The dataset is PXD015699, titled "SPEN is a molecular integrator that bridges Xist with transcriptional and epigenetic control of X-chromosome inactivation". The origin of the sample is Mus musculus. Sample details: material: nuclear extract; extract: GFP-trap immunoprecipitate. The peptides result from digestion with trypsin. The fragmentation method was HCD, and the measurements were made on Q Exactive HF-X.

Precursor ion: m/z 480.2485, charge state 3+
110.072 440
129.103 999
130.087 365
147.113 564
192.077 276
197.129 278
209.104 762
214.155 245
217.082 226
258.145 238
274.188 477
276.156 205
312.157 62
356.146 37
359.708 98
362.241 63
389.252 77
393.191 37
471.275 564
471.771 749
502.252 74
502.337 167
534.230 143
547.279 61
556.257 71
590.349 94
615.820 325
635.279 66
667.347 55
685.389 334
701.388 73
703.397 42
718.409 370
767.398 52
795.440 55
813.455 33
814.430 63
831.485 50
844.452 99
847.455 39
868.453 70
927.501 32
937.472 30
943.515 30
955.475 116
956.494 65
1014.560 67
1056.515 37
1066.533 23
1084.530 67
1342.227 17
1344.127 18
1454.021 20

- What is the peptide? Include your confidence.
  AHSEAVSRVPEEK
Probability correct: 99%

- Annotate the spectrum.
  110.072 [immonium H], 129.103 [y1-H2O], 130.087 [y1-NH3], 147.113 [y1], 209.104 [b2], 258.145 [y2-H2O], 276.156 [y2], 356.146 [internal-PEE], 502.252 [y4], 615.820 [y11 2+], 844.452 [y7], 943.515 [y8], 1014.560 [y9]